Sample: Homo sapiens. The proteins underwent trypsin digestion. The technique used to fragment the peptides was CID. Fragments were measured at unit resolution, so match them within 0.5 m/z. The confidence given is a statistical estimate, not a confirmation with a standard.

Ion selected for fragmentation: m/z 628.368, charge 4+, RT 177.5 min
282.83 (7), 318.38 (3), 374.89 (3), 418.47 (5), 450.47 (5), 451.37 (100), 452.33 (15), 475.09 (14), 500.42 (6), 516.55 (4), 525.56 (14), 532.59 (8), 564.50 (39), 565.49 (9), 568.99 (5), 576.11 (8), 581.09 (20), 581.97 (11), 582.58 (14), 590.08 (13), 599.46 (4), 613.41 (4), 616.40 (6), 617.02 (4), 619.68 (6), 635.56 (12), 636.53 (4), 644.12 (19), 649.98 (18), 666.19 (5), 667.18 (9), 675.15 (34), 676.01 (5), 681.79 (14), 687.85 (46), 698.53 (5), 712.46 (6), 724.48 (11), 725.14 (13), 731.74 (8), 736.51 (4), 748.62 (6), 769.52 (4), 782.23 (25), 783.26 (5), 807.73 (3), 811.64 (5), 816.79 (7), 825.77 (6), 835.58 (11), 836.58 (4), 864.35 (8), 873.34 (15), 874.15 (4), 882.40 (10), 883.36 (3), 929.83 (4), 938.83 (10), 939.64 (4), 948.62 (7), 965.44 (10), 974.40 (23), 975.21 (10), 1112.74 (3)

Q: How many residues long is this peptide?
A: 21 residues in total.

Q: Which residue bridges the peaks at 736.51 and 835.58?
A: The distance between the peaks is 99.07, which fits the residue mass of valine (V), 99.07.

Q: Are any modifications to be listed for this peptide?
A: Yes. Present: a TMTpro tag on K21.

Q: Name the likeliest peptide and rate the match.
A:
  VHAELADVLTEAVVDSILAIK(tmtpro) | 99%

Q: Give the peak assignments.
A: 282.83 = y2^2, 318.38 = y3^2, 374.89 = y4^2, 418.47 = b8^2, 451.37 = y1, 452.33 = y1+i, 475.09 = b9^2 or y6^2, 525.56 = b10^2, 564.50 = y2, 565.49 = y2+i, 581.09 = b11-18^2, 590.08 = b11^2, 635.56 = y3, 636.53 = y3+i, 667.18 = y10^2, 675.15 = b13^2, 724.48 = b14^2, 736.51 = b7, 748.62 = y4, 782.23 = y12^2 or b15^2, 825.77 = b16^2, 835.58 = b8, 836.58 = b8+i, 873.34 = b17-18^2, 882.40 = b17^2, 938.83 = b18^2, 974.40 = b19^2

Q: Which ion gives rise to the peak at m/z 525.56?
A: Ion: b10^2. m/z: 525.56. Corresponds to the first 10 residues (VHAELADVLT), charge 2+.